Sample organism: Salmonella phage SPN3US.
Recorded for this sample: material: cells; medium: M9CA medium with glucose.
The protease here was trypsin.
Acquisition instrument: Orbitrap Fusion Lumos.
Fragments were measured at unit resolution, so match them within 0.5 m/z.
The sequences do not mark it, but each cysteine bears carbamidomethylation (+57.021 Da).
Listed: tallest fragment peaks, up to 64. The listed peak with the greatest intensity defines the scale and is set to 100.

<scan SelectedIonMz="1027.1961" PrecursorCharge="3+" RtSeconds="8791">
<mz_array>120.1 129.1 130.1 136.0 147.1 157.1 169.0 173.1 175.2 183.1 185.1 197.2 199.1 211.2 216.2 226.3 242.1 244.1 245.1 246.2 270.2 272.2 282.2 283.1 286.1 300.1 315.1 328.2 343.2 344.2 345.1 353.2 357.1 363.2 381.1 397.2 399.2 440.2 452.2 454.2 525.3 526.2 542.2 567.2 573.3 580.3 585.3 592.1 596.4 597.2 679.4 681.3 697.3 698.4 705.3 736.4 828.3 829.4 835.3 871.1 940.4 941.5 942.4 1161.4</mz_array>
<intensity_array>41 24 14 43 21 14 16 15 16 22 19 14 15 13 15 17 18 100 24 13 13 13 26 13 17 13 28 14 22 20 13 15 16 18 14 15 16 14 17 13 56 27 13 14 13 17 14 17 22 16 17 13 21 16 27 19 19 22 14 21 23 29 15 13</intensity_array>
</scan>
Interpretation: GGFTGGDIEVDGSVSSQFLTALLMTAPLAPK
Probability correct: 90%
Mods: none; Precursor mass error: +2.6 ppm; Neutral mass: 3078.566 Da
What each peak is: 120.1 imm(F), 147.1 y1+, 244.1 y2+, 315.1 y3+, 363.2 b4+, 525.3 y5+, 592.1 b7+, 596.4 y6+, 679.4 y7-H2O+, 697.3 y7+, 705.3 b8+, 828.3 y8+, 871.1 b18++, 941.5 y9+, 942.4 y9+ iso1